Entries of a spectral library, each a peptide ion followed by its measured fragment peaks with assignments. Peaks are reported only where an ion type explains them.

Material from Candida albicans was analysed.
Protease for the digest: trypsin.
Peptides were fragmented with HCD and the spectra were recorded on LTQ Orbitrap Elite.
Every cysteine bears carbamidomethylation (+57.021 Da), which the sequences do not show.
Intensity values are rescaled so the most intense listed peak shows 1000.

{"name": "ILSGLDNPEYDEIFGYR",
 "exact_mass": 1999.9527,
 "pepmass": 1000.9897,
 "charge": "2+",
 "moz": [120.082, 136.077, 143.119, 171.114, 173.130, 175.120, 183.114, 199.109, 199.182, 201.125, 202.083, 227.104, 227.177, 229.120, 230.078, 240.135, 258.147, 286.142, 343.236, 353.221, 371.232, 373.175, 395.206, 542.275, 599.342, 644.800, 655.362, 784.403, 899.430, 1062.497, 1191.539, 1288.593, 1402.640, 1517.668, 1774.813],
 "y": [152, 550, 61, 63, 75, 190, 84, 46, 400, 146, 56, 105, 236, 61, 47, 102, 214, 68, 108, 81, 116, 198, 173, 243, 43, 116, 81, 257, 188, 227, 125, 1000, 250, 249, 138],
 "ann": ["imm F", "imm Y", "internal GL-CO", "internal GL", "internal LS-CO", "y1", "internal LS-H2O", "internal PE-CO", "a2", "internal LS", "internal DN-CO", "internal PE", "b2", "internal LD", "internal DN", "internal LSG-H2O", "internal LSG", "internal GLD", "a4", "b4-H2O", "b4", "internal SGLD", "y3", "y4", "b6", "y10^2+", "y5", "y6", "y7", "y8", "y9", "y10", "y11", "y12", "y15"]}
Match confidence: very high, 99%

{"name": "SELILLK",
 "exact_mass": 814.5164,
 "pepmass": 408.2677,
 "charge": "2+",
 "moz": [102.056, 129.103, 130.087, 147.114, 189.088, 217.083, 242.187, 260.198, 312.156, 330.168, 340.261, 356.220, 373.283, 486.368, 599.452],
 "y": [129, 596, 408, 828, 1000, 588, 95, 695, 50, 211, 304, 50, 317, 180, 307],
 "ann": ["imm E", "y1-H2O", "y1-NH3", "y1", "a2", "b2", "y2-H2O", "y2", "b3-H2O", "b3", "internal LIL", "internal ELI", "y3", "y4", "y5"]}
Match confidence: very high, 98%

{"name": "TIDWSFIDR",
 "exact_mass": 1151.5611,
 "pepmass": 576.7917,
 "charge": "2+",
 "moz": [120.082, 158.094, 159.092, 175.120, 187.145, 197.129, 207.114, 215.140, 233.166, 235.107, 261.161, 273.122, 274.121, 330.167, 550.302, 637.334, 823.415, 938.442],
 "y": [930, 42, 155, 316, 1000, 58, 118, 228, 52, 81, 53, 55, 62, 68, 68, 172, 212, 394],
 "ann": ["imm F", "y1-NH3", "imm W", "y1", "a2", "b2-H2O", "internal SF-CO", "b2", "internal FI-CO", "internal SF", "internal FI", "y2-NH3", "internal WS", "b3", "y4", "y5", "y6", "y7"]}
Match confidence: very high, 99%

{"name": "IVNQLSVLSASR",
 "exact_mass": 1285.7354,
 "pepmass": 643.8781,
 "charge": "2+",
 "moz": [101.072, 175.120, 185.166, 201.125, 213.161, 214.120, 242.150, 243.110, 245.126, 262.153, 316.164, 327.204, 333.190, 342.179, 356.194, 420.222, 438.239, 455.264, 471.777, 533.307, 568.348, 632.377, 701.402, 719.408, 832.493, 943.520, 960.552, 1057.570, 1074.596, 1173.663],
 "y": [46, 106, 662, 41, 336, 49, 47, 428, 27, 50, 28, 126, 67, 106, 137, 236, 27, 106, 34, 325, 31, 211, 41, 1000, 567, 61, 212, 106, 492, 72],
 "ann": ["imm Q", "y1", "a2", "internal LS", "b2", "internal VN", "internal QL", "internal NQ", "y2-NH3", "y2", "y3-NH3", "b3", "y3", "internal VNQ", "internal NQL", "y4", "b4-NH3", "b4", "y9-H2O^2+", "y5", "b5", "y6", "y7-H2O", "y7", "y8", "y9-NH3", "y9", "y10-NH3", "y10", "y11"]}
Match confidence: very high, 99%

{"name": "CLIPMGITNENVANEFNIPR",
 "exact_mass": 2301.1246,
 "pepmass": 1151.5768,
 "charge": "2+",
 "moz": [120.082, 133.044, 175.120, 201.107, 229.101, 244.093, 246.129, 255.145, 272.173, 274.124, 286.123, 359.213, 385.257, 387.209, 399.209, 499.303, 646.375, 672.321, 775.413, 889.455, 949.961, 958.478, 960.495, 1015.011, 1059.567, 1173.610, 1302.651, 1416.702, 1500.708, 1517.745, 1687.845, 1818.876, 1899.862, 1915.952],
 "y": [55, 87, 131, 178, 176, 36, 962, 71, 498, 1000, 321, 70, 88, 304, 158, 93, 142, 78, 105, 145, 76, 250, 362, 37, 125, 236, 105, 179, 50, 377, 150, 74, 57, 530],
 "ann": ["imm F", "a1", "y1", "internal PM-CO", "internal PM", "internal NE", "a2", "y2-NH3", "y2", "b2", "internal PMG", "a3", "y3", "b3", "internal IPMG", "y4", "y5", "b6", "y6", "y7", "y17-NH3^2+", "y17^2+", "y8", "y18^2+", "y9", "y10", "y11", "y12", "y13-NH3", "y13", "y15", "y16", "b17-H2O", "y17"]}
Match confidence: very high, 99%